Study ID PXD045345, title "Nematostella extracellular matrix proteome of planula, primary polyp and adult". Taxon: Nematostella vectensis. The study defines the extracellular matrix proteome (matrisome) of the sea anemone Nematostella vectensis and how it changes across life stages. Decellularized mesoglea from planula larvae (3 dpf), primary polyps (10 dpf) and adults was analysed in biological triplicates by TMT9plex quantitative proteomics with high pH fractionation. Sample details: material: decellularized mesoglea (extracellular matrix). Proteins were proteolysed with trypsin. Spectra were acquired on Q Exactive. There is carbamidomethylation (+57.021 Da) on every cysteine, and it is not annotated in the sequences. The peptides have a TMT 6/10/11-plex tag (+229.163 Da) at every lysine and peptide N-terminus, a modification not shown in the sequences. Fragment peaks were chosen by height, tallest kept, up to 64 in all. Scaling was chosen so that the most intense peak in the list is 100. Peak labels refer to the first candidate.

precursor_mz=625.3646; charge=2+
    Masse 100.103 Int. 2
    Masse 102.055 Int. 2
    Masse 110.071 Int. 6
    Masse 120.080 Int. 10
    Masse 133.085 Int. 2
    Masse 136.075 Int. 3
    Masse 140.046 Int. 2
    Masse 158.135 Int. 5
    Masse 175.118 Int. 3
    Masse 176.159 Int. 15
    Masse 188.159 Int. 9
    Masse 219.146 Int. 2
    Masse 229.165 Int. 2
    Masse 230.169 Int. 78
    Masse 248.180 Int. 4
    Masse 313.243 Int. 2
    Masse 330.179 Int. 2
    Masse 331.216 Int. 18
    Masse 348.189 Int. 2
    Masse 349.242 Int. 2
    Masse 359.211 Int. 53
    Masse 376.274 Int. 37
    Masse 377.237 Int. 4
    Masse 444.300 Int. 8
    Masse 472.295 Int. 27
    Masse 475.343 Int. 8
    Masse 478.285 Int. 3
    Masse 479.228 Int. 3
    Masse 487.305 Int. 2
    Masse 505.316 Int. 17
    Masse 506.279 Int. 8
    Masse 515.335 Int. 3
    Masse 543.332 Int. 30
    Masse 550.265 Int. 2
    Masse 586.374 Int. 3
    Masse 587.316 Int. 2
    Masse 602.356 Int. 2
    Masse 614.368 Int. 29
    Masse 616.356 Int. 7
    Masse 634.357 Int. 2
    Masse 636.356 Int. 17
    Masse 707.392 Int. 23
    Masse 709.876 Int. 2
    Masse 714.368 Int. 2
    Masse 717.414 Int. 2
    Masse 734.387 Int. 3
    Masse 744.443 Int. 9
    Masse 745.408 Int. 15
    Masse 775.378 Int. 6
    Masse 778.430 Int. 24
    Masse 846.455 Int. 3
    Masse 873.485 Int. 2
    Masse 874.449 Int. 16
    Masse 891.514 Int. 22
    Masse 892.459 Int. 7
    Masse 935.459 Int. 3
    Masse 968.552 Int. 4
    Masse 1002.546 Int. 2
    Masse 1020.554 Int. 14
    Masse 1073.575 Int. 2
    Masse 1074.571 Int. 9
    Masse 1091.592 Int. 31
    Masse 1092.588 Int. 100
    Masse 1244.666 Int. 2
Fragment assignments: 376.27 [y1] | 505.32 [y2] | 636.36 [y3] | 707.39 [y4] | 778.43 [y5] | 891.51 [y6] | 359.21 [b1] | 472.30 [b2] | 543.33 [b3] | 614.37 [b4] | 745.41 [b5] | 874.45 [b6] | 487.31 [y2-H2O] | 331.22 [a1] | 444.30 [a2] | 515.34 [a3] | 586.37 [a4] | 717.41 [a5] | 846.46 [a6] | 616.36 [parent-H2O++] | 102.06 [immonium E] | 230.17 [cleaved tag]
Peptide call: ELAAMEK
Match confidence: 0.99
Modifications: only the fixed ones | Chemical formula: C49[13C]8H98N10[15N]2O16S | Monoisotopic mass: 1248.7154 Da | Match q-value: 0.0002 | Species: Nematostella vectensis | Neutral mass: 1248.715 Da | Stretches of unproven order: none